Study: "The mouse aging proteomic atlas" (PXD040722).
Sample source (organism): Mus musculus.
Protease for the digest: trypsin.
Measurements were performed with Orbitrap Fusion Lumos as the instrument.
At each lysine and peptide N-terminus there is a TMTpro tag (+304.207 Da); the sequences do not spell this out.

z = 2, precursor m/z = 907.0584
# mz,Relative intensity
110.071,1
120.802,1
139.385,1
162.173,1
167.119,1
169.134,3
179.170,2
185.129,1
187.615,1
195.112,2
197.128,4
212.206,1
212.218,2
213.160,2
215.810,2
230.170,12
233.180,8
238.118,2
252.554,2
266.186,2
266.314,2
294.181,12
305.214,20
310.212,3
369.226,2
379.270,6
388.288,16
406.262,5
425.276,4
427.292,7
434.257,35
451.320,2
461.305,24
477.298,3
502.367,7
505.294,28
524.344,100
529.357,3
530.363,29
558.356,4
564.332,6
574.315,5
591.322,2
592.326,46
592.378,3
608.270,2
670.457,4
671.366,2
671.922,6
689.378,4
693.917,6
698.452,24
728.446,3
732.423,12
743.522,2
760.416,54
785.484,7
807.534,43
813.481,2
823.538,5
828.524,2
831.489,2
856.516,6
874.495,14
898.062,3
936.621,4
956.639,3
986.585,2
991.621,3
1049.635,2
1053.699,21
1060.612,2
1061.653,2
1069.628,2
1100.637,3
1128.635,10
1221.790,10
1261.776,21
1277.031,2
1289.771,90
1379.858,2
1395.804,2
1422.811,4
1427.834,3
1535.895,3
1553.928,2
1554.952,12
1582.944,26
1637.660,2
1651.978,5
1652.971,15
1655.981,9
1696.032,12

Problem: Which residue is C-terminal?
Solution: Valine, V.

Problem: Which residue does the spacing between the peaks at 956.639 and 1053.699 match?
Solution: A gap of 97.060 fits proline (P), residue mass 97.053.

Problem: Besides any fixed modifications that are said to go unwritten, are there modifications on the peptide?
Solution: No modification to report.

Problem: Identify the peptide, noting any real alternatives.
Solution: EASPAPKPPVLV
Confidence: very strong
Not ruled out: none

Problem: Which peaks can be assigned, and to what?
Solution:
427.292 y4
524.344 y5
956.639 y6
1053.699 y7
1221.790 y9
1379.858 y11
434.257 b1
505.294 b2
592.326 b3
689.378 b4
760.416 b5
1289.771 b7
693.917 b8^2
1582.944 b10
1696.032 b11
213.160 y2-H2O
574.315 b3-H2O
671.366 b4-H2O
406.262 a1
477.298 a2
564.332 a3
732.423 a5
1261.776 a7
1554.952 a10
167.119 int PP-CO
169.134 int PV-CO
195.112 int PP
197.128 int PV
294.181 int PPV
310.212 int PVL
502.367 int PK-CO
530.363 int PK
698.452 int PAPK
823.538 int PKPPV
936.621 int PKPPVL
305.214 whole tag

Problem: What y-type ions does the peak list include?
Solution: y4, y5, y6, y7, y9 and y11.

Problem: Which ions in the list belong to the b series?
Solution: b1, b2, b3, b4, b5, b7, b8, b10 and b11.

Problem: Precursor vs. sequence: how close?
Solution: Calculated m/z: 907.0576; error: +0.9 ppm.